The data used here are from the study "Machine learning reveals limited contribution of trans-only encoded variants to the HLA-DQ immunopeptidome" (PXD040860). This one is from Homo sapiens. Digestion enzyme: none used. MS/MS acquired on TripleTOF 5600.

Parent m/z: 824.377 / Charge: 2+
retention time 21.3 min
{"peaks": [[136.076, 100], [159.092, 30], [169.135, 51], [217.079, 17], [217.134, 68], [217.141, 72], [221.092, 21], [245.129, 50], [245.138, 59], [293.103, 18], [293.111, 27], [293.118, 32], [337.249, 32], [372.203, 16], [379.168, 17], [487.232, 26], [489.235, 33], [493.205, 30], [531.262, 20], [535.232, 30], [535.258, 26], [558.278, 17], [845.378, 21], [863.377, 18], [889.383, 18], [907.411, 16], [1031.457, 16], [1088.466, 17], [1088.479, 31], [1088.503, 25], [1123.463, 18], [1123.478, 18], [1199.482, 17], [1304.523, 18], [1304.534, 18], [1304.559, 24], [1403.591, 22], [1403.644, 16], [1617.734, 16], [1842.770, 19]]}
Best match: LMVSEGWKDAGYEY (prob. 90%)
Mods: none | Molecular formula: C75H106N16O24S | Bond coverage: 5 of 13 | Neutral mass: 1646.739 Da | Order not shown by the fragments: L1-M2, S4-E5, K8-Y14
Annotation: immonium Y at 136.076, a2 at 217.134, b2 at 245.129, immonium W at 159.092, y2-H2O at 293.111, y12 at 1403.591, y7 at 845.378, y11 at 1304.534, y10-H2O at 1199.482, y9 at 1088.466, int. GWK at 372.203, y8 at 1031.457